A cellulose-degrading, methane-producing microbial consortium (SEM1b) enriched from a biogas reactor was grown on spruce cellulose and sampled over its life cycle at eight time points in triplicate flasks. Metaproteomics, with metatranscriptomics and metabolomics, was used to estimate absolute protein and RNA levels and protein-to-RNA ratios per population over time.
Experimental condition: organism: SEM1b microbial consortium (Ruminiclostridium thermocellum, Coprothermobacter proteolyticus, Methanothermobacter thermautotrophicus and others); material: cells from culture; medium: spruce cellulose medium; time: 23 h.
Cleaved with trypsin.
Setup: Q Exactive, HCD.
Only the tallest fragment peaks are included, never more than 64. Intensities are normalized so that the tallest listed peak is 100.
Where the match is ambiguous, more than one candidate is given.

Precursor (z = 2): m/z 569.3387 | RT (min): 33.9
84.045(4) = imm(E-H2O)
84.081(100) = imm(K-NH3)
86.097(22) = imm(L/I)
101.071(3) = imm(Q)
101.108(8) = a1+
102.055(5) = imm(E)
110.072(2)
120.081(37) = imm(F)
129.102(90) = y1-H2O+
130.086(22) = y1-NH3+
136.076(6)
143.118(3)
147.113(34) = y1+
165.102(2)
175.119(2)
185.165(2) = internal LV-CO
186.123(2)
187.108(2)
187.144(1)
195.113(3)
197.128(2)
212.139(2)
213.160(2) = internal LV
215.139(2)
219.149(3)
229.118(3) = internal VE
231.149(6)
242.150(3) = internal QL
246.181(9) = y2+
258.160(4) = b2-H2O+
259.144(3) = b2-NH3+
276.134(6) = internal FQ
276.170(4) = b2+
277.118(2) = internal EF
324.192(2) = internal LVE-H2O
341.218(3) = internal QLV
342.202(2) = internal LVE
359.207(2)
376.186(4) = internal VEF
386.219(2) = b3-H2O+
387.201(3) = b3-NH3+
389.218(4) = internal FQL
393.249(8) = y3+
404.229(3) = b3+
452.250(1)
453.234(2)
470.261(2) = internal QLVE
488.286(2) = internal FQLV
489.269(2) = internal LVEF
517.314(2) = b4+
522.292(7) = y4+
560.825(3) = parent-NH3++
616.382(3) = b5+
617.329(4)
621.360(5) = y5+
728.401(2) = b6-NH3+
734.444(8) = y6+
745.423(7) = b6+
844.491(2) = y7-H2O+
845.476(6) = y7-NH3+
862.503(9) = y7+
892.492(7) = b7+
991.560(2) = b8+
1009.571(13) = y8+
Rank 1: KFQLVEFVK
How sure: near certain
Theoretical neutral mass: 1136.6594 Da
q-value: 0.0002
Protein: Phosphomannomutase/phosphoglucomutase (PMM /PGM) (COPRO5265_0166, B5Y6Y9)
Location: 381-389
Measured neutral mass: 1136.663 Da